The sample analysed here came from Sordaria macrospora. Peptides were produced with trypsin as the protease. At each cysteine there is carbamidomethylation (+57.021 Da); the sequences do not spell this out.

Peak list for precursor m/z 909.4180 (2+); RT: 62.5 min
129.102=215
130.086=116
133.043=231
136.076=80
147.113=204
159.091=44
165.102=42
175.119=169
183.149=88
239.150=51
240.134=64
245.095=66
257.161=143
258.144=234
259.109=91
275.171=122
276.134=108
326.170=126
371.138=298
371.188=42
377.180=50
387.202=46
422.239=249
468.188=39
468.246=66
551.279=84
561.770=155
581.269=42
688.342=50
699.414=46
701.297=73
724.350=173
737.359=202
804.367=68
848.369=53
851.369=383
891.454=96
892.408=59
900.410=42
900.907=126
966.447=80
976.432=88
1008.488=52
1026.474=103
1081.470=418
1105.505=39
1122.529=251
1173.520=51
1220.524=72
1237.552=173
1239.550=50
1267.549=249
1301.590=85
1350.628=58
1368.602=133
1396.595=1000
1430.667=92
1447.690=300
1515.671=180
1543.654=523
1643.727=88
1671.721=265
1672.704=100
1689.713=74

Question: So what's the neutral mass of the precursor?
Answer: Evaluating 2 × (m/z − 1.00728) gives 1816.821 Da.

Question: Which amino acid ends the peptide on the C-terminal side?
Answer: Lysine (K)

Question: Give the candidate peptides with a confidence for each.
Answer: [Gln->pyro-Glu]-QVCPLDNRDWEFQK 99%

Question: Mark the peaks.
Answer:
- y1-18, 129.102
- y1-17, 130.086
- immonium C(cam), 133.043
- y1, 147.113
- immonium W, 159.091
- y2-18, 257.161
- y2-17, 258.144
- y2, 275.171
- internal FQ, 276.134
- internal PLD, 326.170
- b3, 371.138
- y3, 422.239
- b4, 468.188
- y4, 551.279
- y8^2+, 561.770
- b5, 581.269
- y11^2+, 724.350
- y5, 737.359
- y12^2+, 804.367
- p-18^2+, 900.410
- p-17^2+, 900.907
- b8, 966.447
- y7, 1008.488
- b9, 1081.470
- y8-17, 1105.505
- y8, 1122.529
- y9-17, 1220.524
- y9, 1237.552
- a10, 1239.550
- b10, 1267.549
- y10, 1350.628
- a11, 1368.602
- b11, 1396.595
- y11-17, 1430.667
- y11, 1447.690
- a12, 1515.671
- b12, 1543.654
- a13, 1643.727
- b13, 1671.721

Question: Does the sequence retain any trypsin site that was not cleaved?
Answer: Cleavage was missed after R8, for a total of 1.